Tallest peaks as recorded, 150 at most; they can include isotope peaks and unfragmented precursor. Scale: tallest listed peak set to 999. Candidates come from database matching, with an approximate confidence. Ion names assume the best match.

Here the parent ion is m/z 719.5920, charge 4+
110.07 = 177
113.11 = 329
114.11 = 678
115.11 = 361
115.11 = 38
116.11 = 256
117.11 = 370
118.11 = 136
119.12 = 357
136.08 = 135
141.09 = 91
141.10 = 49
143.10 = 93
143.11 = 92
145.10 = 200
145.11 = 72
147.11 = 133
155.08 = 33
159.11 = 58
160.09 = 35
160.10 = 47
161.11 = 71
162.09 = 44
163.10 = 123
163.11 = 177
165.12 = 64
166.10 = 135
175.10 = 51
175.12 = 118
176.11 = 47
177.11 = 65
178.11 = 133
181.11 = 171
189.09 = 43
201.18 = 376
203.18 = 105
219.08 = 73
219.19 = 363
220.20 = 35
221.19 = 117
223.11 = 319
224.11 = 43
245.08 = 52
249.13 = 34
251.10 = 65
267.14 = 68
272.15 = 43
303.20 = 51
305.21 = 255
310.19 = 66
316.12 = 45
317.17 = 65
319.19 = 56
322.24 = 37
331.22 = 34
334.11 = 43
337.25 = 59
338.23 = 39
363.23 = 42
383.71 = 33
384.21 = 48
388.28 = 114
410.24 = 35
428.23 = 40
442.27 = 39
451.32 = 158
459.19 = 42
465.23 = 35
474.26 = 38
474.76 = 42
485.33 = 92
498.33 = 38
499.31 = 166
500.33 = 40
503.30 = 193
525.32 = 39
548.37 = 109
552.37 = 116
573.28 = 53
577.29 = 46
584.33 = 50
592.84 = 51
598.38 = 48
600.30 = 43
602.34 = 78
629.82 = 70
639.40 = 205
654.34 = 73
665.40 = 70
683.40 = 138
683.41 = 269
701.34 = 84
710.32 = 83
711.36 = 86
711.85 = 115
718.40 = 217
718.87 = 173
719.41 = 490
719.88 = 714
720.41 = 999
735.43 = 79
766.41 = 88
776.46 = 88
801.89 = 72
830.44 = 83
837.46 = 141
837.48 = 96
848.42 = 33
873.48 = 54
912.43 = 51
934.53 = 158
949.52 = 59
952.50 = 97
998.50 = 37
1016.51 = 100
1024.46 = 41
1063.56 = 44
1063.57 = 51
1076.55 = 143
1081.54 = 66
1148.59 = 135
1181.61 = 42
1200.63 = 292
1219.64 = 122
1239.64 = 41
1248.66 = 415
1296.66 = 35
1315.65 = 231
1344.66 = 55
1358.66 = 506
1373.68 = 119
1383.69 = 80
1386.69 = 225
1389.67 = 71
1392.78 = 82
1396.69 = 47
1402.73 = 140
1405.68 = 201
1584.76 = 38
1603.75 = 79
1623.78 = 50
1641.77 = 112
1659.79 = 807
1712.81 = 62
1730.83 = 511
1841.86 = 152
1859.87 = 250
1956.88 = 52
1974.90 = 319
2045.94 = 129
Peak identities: H immonium at 110.07 | reporter at 113.11 | reporter at 114.11 | reporter at 115.11 | reporter at 115.11 | reporter at 116.11 | reporter at 117.11 | reporter at 118.11 | reporter at 119.12 | Y immonium at 136.08 | a2+ at 223.11 | a2+ iso1 at 224.11 | b2+ at 251.10 | whole tag at 305.21 | ADE internal at 316.12 | M(ox)AD internal at 334.11 | y1+ at 451.32 | y2+ at 552.37 | b7++ at 573.28 | y3+ at 639.40 | b3-H2O+ at 665.40 | b3+ at 683.40 | K(itraq8)M(ox)AD internal at 766.41 | y4+ at 776.46 | y12++ at 801.89 | b4+ at 830.44 | b5-CH4SO+ at 837.48 | y6+ at 934.53 | b6-CH4SO+ at 952.50 | b6-H2O+ at 998.50 | b6+ at 1016.51 | y7+ at 1063.57 | b7-CH4SO+ at 1081.54 | y8+ at 1200.63 | y9+ at 1315.65 | y10+ at 1386.69 | y12-H2O+ at 1584.76 | y13-H2O+ at 1641.77 | y13+ at 1659.79 | y14-H2O+ at 1712.81 | y14+ at 1730.83 | y15-H2O+ at 1841.86 | y15+ at 1859.87 | y16-H2O+ at 1956.88 | y16+ at 1974.90 | y17+ at 2045.94
Leading candidate: SYK(itraq8)M(ox)ADEAGSEADHEGTHSTK(itraq8) - near certain
Mods: an iTRAQ 8-plex tag on K3, oxidation on M4 and an iTRAQ 8-plex tag on K21; Theoretical neutral mass: 2874.3551 Da; Mass error: -5.6 ppm; Source protein: Fibrinogen alpha chain (FGA, P02671); Neutral mass: 2874.339 Da

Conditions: The analysed material came from Homo sapiens. The proteins had been digested by trypsin. Tandem mass spectra were obtained on Q Exactive. The peak lists were processed by MaxQuant, which moves fragments of known charge to their 1+ m/z.